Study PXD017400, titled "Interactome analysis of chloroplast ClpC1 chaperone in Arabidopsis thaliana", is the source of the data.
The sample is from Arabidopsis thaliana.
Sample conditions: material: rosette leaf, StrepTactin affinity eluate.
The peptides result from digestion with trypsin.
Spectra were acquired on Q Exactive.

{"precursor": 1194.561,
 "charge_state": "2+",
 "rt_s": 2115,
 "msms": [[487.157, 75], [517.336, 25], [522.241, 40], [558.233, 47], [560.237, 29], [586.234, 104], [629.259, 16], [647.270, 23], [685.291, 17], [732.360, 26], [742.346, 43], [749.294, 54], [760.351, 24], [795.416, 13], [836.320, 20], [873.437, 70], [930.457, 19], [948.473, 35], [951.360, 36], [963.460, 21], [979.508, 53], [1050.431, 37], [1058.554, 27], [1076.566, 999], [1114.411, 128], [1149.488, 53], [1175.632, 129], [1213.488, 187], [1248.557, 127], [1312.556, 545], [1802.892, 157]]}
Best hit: M(ox)DSHVYSDYVVPPSYDSLLGK (almost certain)
Molecular formula: C107H158N24O36S
Residues the ladder does not order: M1-H4, P13-S14, Y15-D16, S17-K21
Labelled peaks: y5 (517.336) | y7 (795.416) | y9 (979.508) | y10 (1076.566) | y11 (1175.632) | y16 (1802.892) | b4 (487.157) | b5 (586.234) | b6 (749.294) | b7 (836.320) | b8 (951.360) | b9 (1114.411) | b10 (1213.488) | b11 (1312.556) | y10-H2O (1058.554) | b6-CH4SO (685.291) | b10-CH4SO (1149.488) | b11-CH4SO (1248.557) | a5 (558.233) | int(PPSYD) (560.237) | int(PPSYDS) (647.270)